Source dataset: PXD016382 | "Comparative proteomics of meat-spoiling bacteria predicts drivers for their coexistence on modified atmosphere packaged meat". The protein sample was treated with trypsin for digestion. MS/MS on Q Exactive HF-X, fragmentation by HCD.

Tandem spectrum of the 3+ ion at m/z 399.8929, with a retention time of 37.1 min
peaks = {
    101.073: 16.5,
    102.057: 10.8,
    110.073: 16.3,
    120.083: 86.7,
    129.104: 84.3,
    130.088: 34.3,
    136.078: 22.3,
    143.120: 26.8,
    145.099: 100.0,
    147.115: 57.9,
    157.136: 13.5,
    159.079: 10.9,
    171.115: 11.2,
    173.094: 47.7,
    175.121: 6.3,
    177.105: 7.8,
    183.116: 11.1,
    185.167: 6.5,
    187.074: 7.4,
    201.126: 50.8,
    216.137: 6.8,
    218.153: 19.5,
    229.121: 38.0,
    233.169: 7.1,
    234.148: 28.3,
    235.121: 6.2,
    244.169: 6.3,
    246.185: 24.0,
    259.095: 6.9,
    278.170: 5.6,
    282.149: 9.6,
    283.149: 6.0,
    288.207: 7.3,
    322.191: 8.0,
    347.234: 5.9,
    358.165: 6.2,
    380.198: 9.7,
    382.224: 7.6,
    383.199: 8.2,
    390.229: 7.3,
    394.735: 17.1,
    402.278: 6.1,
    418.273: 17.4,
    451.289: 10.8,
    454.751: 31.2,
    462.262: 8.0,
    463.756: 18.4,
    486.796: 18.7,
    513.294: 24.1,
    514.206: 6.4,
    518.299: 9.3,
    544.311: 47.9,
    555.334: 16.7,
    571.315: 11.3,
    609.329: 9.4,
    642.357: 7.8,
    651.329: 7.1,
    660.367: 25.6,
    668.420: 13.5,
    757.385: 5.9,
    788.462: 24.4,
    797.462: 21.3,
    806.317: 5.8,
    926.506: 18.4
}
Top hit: TAVEELHAISK
How sure: near certain, 99%
Next best: none
PTMs: none
Elemental formula: C52H88N14O18
Calculated monoisotopic mass: 1196.6401 Da
Matched intensity: 60%
Backbone bonds with an ion: 9 of 10
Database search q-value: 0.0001
Neutral mass: 1196.657 Da
Peak labels: 102.057 (imm(E)), 110.073 (imm(H)), 129.104 (y1-H2O), 130.088 (y1-NH3), 143.120 (int AV-CO), 145.099 (a2), 147.115 (y1), 171.115 (int AV), 173.094 (b2), 201.126 (y4-NH3(2+)), 216.137 (y2-H2O), 229.121 (int VE), 234.148 (y2), 244.169 (a3), 259.095 (int EE), 278.170 (y5(2+)), 322.191 (int LHA), 347.234 (y3), 358.165 (int VEE), 380.198 (int ELH), 383.199 (b4-H2O), 390.229 (y7-H2O(2+)), 418.273 (y4), 454.751 (y8-H2O(2+)), 463.756 (y8(2+)), 513.294 (y9(2+)), 555.334 (y5), 668.420 (y6), 797.462 (y7), 926.506 (y8)